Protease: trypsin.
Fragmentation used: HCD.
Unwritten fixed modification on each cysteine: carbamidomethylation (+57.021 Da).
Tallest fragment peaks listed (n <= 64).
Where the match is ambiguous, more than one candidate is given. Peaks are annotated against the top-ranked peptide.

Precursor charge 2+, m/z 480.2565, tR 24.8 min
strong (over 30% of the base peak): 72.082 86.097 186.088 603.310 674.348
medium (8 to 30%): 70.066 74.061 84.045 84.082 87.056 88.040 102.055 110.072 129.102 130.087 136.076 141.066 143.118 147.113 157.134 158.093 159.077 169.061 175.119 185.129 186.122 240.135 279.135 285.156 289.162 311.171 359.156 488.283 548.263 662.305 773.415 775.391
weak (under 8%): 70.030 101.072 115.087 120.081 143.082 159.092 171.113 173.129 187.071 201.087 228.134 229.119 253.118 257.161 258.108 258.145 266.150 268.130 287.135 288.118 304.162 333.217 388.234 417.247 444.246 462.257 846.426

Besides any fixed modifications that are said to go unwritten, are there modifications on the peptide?
No, there is none to report.

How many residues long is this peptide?
Residue count: 9.

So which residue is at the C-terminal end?
R, that is, arginine.

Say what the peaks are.
y1 (175.119); y3 (289.162); y4 (388.234); y5 (548.263); y6 (662.305); y7 (775.391); y8 (846.426); b2 (185.129); y1-NH3 (158.093); a2 (157.134); immonium V (72.082); immonium L/I (86.097); immonium N (87.056)

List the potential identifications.
LALNCVGGR (90%)
Probable second peptide in the scan: ANVADALER, 2+, precursor 479.75. Ions: b2 (186.088); b3 (285.156); y2 (304.162); y3 (417.247); y4 (488.283); y5 (603.310); y6 (674.348); y7 (773.415)